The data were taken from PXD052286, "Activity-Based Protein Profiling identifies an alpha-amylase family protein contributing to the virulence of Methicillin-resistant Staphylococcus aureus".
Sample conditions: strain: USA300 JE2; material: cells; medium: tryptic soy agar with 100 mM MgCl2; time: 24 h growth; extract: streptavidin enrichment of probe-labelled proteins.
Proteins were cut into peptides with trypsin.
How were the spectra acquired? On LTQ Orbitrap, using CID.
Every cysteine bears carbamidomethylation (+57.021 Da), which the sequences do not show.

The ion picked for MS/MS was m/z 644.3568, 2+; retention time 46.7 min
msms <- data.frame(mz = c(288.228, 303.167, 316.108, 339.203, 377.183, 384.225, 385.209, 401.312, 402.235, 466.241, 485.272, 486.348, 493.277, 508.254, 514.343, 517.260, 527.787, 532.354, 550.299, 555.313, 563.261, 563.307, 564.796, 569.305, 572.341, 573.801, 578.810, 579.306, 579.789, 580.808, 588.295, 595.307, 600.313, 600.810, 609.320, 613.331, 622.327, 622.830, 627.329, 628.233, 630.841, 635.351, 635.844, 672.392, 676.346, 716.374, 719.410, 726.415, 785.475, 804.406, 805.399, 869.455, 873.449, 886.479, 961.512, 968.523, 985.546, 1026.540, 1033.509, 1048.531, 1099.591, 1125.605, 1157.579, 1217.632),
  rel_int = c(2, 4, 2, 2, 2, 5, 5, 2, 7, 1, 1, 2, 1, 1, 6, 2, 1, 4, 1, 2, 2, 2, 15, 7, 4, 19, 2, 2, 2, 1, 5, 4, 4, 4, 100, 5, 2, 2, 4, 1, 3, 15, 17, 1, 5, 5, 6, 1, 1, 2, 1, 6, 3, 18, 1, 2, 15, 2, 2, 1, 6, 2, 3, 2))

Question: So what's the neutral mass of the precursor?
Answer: M = (m/z − 1.00728) × 2 = 1286.699 Da.

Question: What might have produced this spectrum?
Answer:
1) VLNNQFGIVNGL	very high, 99%

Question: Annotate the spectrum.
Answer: 303.167 y(3) | 402.235 y(4) | 572.341 y(6) | 719.410 y(7) | 961.512 y(9) | 569.305 b(5) | 716.374 b(6) | 886.479 b(8) | 985.546 b(9) | 1099.591 b(10) | 384.225 y(4)-H2O | 385.209 y(4)-NH3 | 555.313 y(6)-NH3 | 869.455 b(8)-NH3 | 968.523 b(9)-NH3 | 635.351 precursor-H2O++ | 635.844 precursor-NH3++

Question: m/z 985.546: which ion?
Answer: m/z 985.546 is assigned as b(9), that is, the first 9 residues (VLNNQFGIV), charge 1+.